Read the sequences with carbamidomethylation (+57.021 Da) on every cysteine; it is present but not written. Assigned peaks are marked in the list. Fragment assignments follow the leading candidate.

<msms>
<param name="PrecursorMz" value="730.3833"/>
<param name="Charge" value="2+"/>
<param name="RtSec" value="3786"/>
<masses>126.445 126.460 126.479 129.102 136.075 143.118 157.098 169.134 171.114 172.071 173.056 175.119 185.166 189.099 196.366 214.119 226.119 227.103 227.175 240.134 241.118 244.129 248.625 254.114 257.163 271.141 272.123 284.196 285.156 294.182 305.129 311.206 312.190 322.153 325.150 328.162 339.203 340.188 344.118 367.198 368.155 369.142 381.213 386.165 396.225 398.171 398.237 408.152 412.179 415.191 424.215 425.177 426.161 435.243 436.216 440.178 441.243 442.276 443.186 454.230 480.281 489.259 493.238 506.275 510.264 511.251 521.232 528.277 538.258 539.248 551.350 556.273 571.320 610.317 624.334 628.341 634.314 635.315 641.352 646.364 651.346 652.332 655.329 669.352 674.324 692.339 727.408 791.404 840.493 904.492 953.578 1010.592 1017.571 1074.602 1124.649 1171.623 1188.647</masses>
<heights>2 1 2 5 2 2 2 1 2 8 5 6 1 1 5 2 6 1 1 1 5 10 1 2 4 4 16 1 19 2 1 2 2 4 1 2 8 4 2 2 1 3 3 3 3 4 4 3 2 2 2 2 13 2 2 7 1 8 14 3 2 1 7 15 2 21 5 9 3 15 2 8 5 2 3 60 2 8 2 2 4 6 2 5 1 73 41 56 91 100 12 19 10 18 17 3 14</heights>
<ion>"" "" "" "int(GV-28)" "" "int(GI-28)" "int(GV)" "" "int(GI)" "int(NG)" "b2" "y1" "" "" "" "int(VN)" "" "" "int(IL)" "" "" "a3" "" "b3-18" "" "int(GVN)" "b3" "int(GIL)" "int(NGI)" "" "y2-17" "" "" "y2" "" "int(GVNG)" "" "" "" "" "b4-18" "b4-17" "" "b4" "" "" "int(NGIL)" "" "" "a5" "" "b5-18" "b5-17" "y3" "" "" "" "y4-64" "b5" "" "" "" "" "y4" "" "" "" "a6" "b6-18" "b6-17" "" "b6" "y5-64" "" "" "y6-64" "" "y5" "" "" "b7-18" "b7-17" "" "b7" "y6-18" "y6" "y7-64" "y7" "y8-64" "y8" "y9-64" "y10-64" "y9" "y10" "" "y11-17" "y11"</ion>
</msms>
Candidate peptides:
1. DGVNGILVGEAIM[Oxidation]R - very strong, 99%
Formula: C61H106N18O21S
Theoretical neutral mass: 1458.7501 Da
Share of listed intensity explained: 82%
Bond coverage: 12 of 13
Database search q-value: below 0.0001
Protein: Uncharacterized protein (SMACR_02229, A0A8S8ZSZ6)
Taxon: Sordaria macrospora

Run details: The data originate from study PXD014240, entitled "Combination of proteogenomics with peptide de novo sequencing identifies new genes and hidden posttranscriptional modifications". This sample is of Sordaria macrospora origin. Recorded for this sample: strain: R19027 (wild type); genotype: wild type; genome: PRJNA391581; material: mycelium; time: 7 days; medium: BMM liquid medium; method: trypsin digestion, pH 8. Enzymatic digestion was performed using trypsin.